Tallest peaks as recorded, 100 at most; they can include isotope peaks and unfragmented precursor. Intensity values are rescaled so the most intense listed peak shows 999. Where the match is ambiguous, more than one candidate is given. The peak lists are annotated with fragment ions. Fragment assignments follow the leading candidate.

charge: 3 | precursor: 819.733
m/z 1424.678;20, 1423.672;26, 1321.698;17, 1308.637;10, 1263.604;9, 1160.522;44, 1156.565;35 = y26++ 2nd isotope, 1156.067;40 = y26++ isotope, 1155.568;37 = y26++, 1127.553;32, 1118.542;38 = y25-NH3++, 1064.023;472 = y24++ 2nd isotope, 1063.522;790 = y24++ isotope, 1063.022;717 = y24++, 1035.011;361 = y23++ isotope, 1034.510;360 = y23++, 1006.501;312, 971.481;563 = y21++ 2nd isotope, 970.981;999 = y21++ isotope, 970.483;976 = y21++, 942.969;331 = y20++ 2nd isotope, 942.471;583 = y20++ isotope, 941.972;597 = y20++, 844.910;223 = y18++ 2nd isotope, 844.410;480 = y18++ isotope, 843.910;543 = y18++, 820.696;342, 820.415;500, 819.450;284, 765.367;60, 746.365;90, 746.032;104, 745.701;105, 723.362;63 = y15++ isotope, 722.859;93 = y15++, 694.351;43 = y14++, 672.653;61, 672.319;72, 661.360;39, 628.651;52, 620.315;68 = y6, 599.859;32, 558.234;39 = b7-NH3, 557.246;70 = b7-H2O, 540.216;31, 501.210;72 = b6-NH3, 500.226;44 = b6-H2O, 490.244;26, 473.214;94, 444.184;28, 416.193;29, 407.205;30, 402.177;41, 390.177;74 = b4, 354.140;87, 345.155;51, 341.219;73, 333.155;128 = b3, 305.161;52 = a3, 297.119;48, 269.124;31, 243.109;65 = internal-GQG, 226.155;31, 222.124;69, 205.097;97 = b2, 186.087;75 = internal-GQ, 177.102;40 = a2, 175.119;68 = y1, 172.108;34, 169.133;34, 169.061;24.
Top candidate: FGQGGAGPVGGQGPR[Methyl]GMGPGTPAGYGR, doubtful, 35%
Observed mass: 2456.177 Da

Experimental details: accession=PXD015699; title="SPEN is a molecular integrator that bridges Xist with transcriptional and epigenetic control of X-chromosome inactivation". In terms of species, the sample is from Mus musculus. The peptides come from proteins digested with trypsin. Precursors were fragmented using HCD; instrument: Q Exactive HF-X.